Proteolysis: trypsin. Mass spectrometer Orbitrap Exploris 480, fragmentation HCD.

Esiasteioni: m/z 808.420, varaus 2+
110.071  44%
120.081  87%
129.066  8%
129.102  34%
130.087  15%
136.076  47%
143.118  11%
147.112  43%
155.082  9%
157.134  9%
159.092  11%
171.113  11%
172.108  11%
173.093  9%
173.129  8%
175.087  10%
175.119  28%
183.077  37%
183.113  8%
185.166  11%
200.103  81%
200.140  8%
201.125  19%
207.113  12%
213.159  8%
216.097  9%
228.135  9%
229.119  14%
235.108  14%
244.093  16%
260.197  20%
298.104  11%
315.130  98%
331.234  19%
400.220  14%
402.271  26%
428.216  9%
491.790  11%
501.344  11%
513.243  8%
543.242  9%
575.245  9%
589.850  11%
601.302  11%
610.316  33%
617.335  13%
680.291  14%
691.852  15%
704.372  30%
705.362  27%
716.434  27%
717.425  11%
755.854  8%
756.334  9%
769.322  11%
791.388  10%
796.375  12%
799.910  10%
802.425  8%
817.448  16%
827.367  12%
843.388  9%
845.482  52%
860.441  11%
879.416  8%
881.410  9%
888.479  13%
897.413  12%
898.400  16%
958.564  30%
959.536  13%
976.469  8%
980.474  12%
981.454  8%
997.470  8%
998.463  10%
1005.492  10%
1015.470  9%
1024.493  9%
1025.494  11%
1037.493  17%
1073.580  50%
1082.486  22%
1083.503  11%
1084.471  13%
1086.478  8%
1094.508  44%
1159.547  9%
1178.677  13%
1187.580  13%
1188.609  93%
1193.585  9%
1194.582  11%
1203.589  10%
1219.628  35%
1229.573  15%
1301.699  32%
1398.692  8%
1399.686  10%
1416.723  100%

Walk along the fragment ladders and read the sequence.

The 2+ precursor at m/z 808.420 corresponds to a neutral mass of 1614.825 Da.

The y ions, taken from the C-terminus, build up from water plus a proton (19.018):
y1 147.112: +128.094 = K
y2 260.197: +113.085 = L/I
y3 331.234: +71.037 = A
y4 402.271: +71.037 = A
y5 501.344: +99.073 = V
y7 716.434: +215.090 = perhaps N + T, or Q + S (order unknown)
y8 845.482: +129.048 = E
y9 958.564: +113.082 = L/I
y10 1073.580: +115.016 = D
y11 1188.609: +115.029 = D
y12 1301.699: +113.090 = L/I
y13 1416.723: +115.024 = D
End of the y ladder to MH+: 199.11 = perhaps A + Q (order unknown)

The b series goes from the N-terminus, and its starting value is a proton (1.007):
b2 200.103: +199.096 = perhaps A + Q (order unknown)
b3 315.130: +115.027 = D
b4 428.216: +113.086 = L/I
b5 543.242: +115.026 = D

So far the sequence reads (199.096 Da)DLDDLE(215.090 Da)VAALK, with masses in place of the unread parts. Leu and Ile weigh the same, so both are written L.

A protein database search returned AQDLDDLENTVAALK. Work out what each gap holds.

199.096 Da is AQ, whose residues add up to 199.096.
215.090 Da is NT, whose residues add up to 215.091.
The peptide's calculated mass is 1614.810 Da.

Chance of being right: 99%
Fragment assignments:
- 129.102: y1-H2O
- 130.087: y1-NH3
- 143.118: int(VA-CO)
- 147.112: y1
- 171.113: int(VA)
- 172.108: a2
- 173.129: int(TV-CO)
- 183.077: b2-NH3
- 183.113: int(TV-H2O)
- 200.103: b2
- 201.125: int(TV)
- 216.097: int(NT)
- 229.119: int(DL)
- 244.093: int(QD)
- 260.197: y2
- 298.104: b3-NH3
- 315.130: b3
- 331.234: y3
- 400.220: a4
- 402.271: y4
- 428.216: b4
- 501.344: y5
- 543.242: b5
- 716.434: y7
- 799.910: precursor-NH3++
- 845.482: y8
- 958.564: y9
- 1073.580: y10
- 1188.609: y11
- 1301.699: y12
- 1399.686: y13-NH3
- 1416.723: y13